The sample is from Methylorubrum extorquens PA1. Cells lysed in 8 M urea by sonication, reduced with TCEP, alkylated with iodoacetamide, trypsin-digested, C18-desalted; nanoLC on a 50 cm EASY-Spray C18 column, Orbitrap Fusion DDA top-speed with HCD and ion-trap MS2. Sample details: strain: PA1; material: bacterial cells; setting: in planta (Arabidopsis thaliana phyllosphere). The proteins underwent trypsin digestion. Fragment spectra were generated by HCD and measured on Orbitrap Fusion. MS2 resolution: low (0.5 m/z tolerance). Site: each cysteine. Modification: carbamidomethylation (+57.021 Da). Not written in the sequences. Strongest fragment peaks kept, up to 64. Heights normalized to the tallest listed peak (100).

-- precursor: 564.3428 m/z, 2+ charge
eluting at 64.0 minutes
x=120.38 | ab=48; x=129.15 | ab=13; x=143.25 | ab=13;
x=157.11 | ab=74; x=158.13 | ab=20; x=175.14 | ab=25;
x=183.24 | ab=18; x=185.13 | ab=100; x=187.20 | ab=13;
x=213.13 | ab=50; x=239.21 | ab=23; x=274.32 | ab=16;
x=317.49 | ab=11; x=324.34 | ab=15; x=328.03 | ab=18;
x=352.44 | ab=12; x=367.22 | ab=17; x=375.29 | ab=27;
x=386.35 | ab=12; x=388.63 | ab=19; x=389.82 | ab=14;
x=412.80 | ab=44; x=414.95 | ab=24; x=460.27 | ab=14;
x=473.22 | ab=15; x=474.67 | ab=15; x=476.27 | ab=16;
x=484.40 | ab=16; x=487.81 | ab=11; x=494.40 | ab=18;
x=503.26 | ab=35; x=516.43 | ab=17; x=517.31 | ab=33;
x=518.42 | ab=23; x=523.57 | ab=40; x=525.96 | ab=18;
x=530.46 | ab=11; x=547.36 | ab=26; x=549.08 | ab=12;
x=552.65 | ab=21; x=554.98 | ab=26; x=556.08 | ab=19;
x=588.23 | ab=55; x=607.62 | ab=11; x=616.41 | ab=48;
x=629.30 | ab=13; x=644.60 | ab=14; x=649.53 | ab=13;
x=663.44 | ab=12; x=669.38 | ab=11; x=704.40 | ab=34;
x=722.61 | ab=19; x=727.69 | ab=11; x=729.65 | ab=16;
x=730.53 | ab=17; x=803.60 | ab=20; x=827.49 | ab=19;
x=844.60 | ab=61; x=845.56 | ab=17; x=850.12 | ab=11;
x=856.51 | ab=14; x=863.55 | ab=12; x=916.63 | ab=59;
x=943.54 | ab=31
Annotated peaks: 185.13: b2, 157.11: a2, 844.60: y7, 616.41: y5, 503.26: y4, 943.54: y8, 375.29: y3, 175.14: y1, 827.49: y7-17, 494.40: b5-18, 845.56: y7 M+1, 274.32: y2
Best candidate: LAVDLIQTVR, almost certain, 99%
Mods: none
Theoretical neutral mass: 1126.6710 Da
Precursor mass error: +0.0 ppm
Matched intensity: 31%
Backbone bonds with an ion: 7 of 9
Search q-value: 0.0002
Neutral mass: 1126.671 Da
Order not fixed by the main ion series: L1-A2, D4-L5